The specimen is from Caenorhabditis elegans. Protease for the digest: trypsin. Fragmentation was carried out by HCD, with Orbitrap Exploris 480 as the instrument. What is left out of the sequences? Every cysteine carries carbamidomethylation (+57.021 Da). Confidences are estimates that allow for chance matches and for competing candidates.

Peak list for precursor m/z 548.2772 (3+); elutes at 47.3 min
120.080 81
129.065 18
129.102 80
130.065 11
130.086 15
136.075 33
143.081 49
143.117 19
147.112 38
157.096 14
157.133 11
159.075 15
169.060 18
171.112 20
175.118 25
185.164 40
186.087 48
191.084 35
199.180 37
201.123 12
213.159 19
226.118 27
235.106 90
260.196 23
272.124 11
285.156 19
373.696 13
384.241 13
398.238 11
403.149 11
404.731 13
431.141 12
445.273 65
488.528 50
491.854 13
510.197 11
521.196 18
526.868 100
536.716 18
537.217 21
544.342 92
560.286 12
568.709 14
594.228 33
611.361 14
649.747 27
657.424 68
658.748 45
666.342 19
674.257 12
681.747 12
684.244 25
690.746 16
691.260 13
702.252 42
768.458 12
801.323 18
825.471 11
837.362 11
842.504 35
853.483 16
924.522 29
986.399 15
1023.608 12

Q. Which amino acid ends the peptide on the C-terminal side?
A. Lysine (K)

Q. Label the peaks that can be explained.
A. {"147.11": "y1", "260.20": "y2", "445.27": "y4", "544.34": "y5", "657.42": "y6", "842.50": "y8", "157.10": "b2", "272.12": "b3", "702.25": "b7", "801.32": "b8", "986.40": "b10", "130.09": "y1-NH3", "768.46": "y7-NH3", "825.47": "y8-NH3", "684.24": "b7-H2O", "129.10": "a2", "674.26": "a7", "285.16": "internal VGQ", "398.24": "internal VGQL", "431.14": "internal GDEE"}

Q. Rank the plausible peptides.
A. VGDEEDGVGQLVANLK [fairly confident, 90%]

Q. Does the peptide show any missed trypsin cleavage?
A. No missed sites.

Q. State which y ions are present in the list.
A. y1, y2, y4, y5, y6 and y8.

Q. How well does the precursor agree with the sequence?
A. Error in ppm: -6.8 (calculated m/z 548.2809).